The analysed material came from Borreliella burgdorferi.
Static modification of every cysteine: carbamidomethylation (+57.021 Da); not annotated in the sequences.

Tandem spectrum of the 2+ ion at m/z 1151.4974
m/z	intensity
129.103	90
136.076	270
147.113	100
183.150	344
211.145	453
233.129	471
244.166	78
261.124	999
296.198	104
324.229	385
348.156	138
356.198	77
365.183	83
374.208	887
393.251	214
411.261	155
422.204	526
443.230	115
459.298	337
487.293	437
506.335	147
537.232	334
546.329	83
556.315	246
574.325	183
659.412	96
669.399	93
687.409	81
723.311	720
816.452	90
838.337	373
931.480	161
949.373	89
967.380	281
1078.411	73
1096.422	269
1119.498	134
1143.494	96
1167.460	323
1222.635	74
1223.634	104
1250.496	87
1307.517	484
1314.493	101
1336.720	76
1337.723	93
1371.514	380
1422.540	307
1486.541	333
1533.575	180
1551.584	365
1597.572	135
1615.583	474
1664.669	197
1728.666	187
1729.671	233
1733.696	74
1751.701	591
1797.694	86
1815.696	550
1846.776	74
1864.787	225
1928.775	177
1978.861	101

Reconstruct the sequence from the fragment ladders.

With a charge of 2+, the precursor at m/z 1151.4974 amounts to 2300.980 Da as a neutral molecule.

Stepping through the y ions from the C-terminus, beginning from water plus a proton (19.018):
y1 147.113: +128.095 = K
y(n) 723.311: +576.198 = a stretch of undetermined residues
y(n) 838.337: +115.026 = D
y(n) 967.380: +129.043 = E
y(n) 1096.422: +129.042 = E
y(n) 1167.460: +71.038 = A
y(n) 1314.493: +147.033 = M(+15.99)
y(n) 1371.514: +57.021 = G
y(n) 1486.541: +115.027 = D
y(n) 1615.583: +129.042 = E
y(n) 1728.666: +113.083 = L/I
y(n) 1815.696: +87.030 = S
y(n) 1928.775: +113.079 = L/I
Gap between the last y ion and the whole peptide (MH+): 373.21 = a stretch of undetermined residues

b series, read from the N-terminus, beginning at a proton (1.007):
b2 261.124: +260.117 = a gap that may be L/I + M(+15.99), or P + Y (this step gives no order)
b3 374.208: +113.084 = L/I
b4 487.293: +113.085 = L/I
b5 574.325: +87.032 = S
b6 687.409: +113.084 = L/I
b7 816.452: +129.043 = E
b8 931.480: +115.028 = D

That gives [260.117]LLSLEDGM[Oxidation]AEED[576.198]K; these steps do not settle the rest. Read L as L or I.

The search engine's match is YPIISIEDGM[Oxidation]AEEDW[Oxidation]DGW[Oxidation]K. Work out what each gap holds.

The gap of 260.117 is YP, calculated 260.116.
The gap of 576.198 is W[Oxidation]DGW[Oxidation], calculated 576.197.
Its calculated mass is 2300.978 Da, and the precursor gives 2300.980.

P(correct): 99%
Explained peaks: 129.103 is y1-H2O | 136.076 is Imm-Y | 147.113 is y1 | 183.150 is internal PI-CO | 211.145 is internal PI | 233.129 is a2 | 261.124 is b2 | 324.229 is internal PII | 356.198 is b3-H2O | 374.208 is b3 | 411.261 is internal PIIS | 459.298 is a4 | 487.293 is b4 | 546.329 is a5 | 556.315 is b5-H2O | 574.325 is b5 | 659.412 is a6 | 669.399 is b6-H2O | 687.409 is b6 | 723.311 is y5 | 816.452 is b7 | 838.337 is y6 | 931.480 is b8 | 949.373 is y7-H2O | 967.380 is y7 | 1078.411 is y8-H2O | 1096.422 is y8 | 1119.498 is precursor-CH4SO^2 | 1167.460 is y9 | 1250.496 is y10-CH4SO | 1307.517 is y11-CH4SO | 1314.493 is y10 | 1371.514 is y11 | 1422.540 is y12-CH4SO | 1486.541 is y12 | 1551.584 is y13-CH4SO | 1597.572 is y13-H2O | 1615.583 is y13 | 1664.669 is y14-CH4SO | 1728.666 is y14 | 1729.671 is y14 isotope | 1751.701 is y15-CH4SO | 1797.694 is y15-H2O | 1815.696 is y15 | 1864.787 is y16-CH4SO | 1928.775 is y16